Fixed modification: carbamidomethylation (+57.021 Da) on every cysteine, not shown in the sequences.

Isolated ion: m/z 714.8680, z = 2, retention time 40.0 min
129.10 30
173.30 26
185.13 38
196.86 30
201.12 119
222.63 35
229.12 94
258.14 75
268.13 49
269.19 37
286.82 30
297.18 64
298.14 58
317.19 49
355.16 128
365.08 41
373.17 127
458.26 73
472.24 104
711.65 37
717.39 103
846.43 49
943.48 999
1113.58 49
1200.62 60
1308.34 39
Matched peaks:
- a(2), 201.12
- b(2), 229.12
- int(LSG), 258.14
- b(3)-H2O, 298.14
- y(3), 317.19
- b(4)-H2O, 355.16
- b(4), 373.17
- y(9)^2, 472.24
- y(7), 717.39
- y(8), 846.43
- y(9), 943.48
- y(11), 1113.58
- y(12), 1200.62
Top candidate: DLSGLPEGTIEAAR, very high
Chemical formula: C60H101N17O23
Monoisotopic mass: 1427.7256 Da
Mass error: -2.9 ppm

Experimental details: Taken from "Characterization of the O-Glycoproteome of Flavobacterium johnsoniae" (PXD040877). The analysed material came from Flavobacterium johnsoniae UW101. Sample details: strain: UW101; extract: SDS-PAGE gel bands, trypsin digest. The sample was digested using trypsin. The measurements were made on Orbitrap Fusion Lumos.